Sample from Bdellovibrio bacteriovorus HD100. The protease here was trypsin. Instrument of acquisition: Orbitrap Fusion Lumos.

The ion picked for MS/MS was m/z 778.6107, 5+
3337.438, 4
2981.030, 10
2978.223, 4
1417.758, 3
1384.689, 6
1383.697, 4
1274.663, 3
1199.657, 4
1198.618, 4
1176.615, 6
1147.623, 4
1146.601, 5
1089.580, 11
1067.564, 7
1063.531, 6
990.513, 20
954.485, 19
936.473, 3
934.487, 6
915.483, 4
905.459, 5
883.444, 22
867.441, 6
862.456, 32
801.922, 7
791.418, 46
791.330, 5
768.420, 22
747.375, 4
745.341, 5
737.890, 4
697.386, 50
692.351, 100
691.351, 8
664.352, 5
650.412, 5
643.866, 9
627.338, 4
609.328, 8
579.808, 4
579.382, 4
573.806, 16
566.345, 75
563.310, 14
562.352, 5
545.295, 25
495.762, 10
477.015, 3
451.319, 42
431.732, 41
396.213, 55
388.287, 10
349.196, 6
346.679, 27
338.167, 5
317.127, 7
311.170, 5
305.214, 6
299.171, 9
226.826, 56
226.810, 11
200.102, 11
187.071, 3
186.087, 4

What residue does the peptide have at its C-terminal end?
It is lysine (K).

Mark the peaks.
y1+ at 451.319 | y2+ at 566.345 | y3+ at 697.386 | y3++ at 349.196 | y4+ at 768.420 | y5+ at 883.444 | y6+ at 954.485 | y7+ at 1067.564 | y8+ at 1198.618 | y10+ at 1383.697 | b3+ at 563.310 | b4+ at 692.351 | b5+ at 791.418 | b6+ at 862.456 | b7+ at 990.513 | b8+ at 1089.580 | b9+ at 1146.601 | b12+ at 1417.758 | y6-H2O+ at 936.473 | b3-H2O+ at 545.295 | a4+ at 664.352 | AN internal at 186.087 | AD internal at 187.071 | AQ internal at 200.102 | VAQ internal at 299.171 | GQM internal at 317.127 | K[TMTpro]E internal at 562.352 | intact tag at 305.214

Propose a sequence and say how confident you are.
- [TMTpro]-GSNEVAQVGAISANNDK[TMTpro]EIGQMLADAMDK[TMTpro] - very strong, 99%

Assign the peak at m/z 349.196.
m/z 349.196 is y3++: the last 3 residues (MDK), charge 2+.

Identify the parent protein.
Chaperonin GroEL (groEL, Q6MRI1), residues 139 to 167.

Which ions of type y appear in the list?
y1, y2, y3, y4, y5, y6, y7, y8 and y10.